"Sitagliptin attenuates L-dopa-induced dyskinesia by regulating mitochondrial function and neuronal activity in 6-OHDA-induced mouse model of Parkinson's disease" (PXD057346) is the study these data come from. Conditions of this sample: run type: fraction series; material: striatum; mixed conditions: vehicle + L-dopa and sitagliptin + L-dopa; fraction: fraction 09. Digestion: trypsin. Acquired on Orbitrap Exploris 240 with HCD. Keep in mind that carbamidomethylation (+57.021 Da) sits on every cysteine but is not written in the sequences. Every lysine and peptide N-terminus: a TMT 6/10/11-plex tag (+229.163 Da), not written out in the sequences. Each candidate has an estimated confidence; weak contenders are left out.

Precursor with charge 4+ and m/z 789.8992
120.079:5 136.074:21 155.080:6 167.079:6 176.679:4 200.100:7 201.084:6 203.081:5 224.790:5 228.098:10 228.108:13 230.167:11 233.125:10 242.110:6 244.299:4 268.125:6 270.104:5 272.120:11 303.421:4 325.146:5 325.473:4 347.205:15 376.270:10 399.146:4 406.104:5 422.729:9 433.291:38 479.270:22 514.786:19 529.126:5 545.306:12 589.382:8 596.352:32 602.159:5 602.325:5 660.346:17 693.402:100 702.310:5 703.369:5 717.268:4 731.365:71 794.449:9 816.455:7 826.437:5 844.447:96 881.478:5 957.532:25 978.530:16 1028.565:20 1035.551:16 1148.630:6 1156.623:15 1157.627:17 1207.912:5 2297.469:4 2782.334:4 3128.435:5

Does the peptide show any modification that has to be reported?
Yes, deamidation on N3.

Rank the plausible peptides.
VTN[Deamidated]GELLAQYMAEAASELGPSTPYGK [95%]

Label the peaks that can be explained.
y4 = 693.402, b6 = 844.447, b5 = 731.365, y2 = 433.291, y3 = 596.352, b7 = 957.532, Imm-Y = 136.074, b8 = 1028.565, b9 isotope = 1157.627, y8 = 1035.551, y7 = 978.530, y4^2+ = 347.205, b9 = 1156.623, b3 = 545.306, int. AEA = 272.120, cleaved tag = 230.167, y1 = 376.270, y5 = 794.449, a6 = 816.455, int. AQ = 200.100, int. AE = 201.084, y9 = 1148.630, int. GP = 155.080, int. GPS = 242.110, y6 = 881.478, int. MA = 203.081, b4 = 602.325, b6-H2O = 826.437, a5 = 703.369

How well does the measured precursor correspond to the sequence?
m/z calculated: 789.9098. Resulting error: -13.5 ppm.